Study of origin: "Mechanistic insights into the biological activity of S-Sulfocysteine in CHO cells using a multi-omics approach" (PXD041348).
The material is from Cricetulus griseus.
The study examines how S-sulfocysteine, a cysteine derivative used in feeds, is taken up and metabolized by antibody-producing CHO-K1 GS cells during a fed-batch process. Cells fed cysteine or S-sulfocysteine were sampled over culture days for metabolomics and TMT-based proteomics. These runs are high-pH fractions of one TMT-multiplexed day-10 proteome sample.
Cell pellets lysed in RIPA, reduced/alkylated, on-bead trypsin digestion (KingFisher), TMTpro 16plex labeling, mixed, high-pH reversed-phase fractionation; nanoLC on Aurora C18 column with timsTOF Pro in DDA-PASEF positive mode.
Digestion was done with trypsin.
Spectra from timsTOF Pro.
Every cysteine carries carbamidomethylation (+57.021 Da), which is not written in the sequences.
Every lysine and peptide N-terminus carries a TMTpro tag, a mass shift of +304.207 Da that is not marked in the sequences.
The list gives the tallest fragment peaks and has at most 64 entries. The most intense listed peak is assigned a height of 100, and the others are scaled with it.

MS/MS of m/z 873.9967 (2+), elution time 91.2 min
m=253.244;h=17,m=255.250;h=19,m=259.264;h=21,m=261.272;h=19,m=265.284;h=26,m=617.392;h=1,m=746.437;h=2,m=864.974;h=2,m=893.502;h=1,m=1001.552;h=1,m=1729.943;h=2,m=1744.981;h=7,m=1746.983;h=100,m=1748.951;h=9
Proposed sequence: QLAEFGSTSAK
Probability: 90%
Could also be: none
Monoisotopic mass: 1745.9809 Da | Cleavages seen: 3 of 10 | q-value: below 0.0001 | Measured neutral mass: 1745.979 Da
Interpreted peaks:
1001.552 → y7
617.392 → b3 +QLA
746.437 → b4 +E
893.502 → b5 +F
1746.983 → parent